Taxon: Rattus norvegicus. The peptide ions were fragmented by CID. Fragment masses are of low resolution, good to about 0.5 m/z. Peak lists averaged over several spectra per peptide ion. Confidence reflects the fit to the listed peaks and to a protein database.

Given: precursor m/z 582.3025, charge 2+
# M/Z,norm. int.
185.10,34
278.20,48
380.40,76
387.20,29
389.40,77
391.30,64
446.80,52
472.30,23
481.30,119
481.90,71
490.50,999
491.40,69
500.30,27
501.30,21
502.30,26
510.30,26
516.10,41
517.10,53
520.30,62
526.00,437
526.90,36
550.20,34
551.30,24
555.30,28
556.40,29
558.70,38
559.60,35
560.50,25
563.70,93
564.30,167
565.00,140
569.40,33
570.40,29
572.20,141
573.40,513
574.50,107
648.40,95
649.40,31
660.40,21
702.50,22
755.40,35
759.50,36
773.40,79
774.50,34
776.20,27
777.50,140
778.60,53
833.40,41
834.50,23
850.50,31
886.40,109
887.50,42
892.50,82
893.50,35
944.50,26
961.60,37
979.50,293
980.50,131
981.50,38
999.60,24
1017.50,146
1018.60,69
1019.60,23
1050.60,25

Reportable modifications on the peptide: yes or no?
No.

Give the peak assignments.
278.20 y2, 391.30 y3, 520.30 y4, 648.40 y5, 777.50 y6, 892.50 y7, 979.50 y8, 490.50 y8++, 1050.60 y9, 526.00 y9++, 185.10 b2, 387.20 b4, 773.40 b7, 886.40 b8, 1017.50 b9, 502.30 y4-H2O, 759.50 y6-H2O, 481.30 y8-H2O++, 755.40 b7-H2O, 999.60 b9-H2O, 573.40 parent-H2O++, 649.40 y5 13C, 774.50 b7 13C, 778.60 y6 13C, 887.50 b8 13C, 893.50 y7 13C, 980.50 y8 13C, 1018.60 b9 13C

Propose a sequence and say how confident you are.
{"LASDEKEIMK": "firm, 99%"}

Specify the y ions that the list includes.
y2, y3, y4, y5, y6, y7, y8 and y9.

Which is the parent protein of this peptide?
Tubulointerstitial nephritis antigen-like (Tinagl1, Q9EQT5), residues 346 to 355.

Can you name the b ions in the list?
b2, b4, b7, b8 and b9.

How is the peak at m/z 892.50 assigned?
Peak m/z 892.50 -> y7: the last 7 residues (DEKEIMK), charge 1+.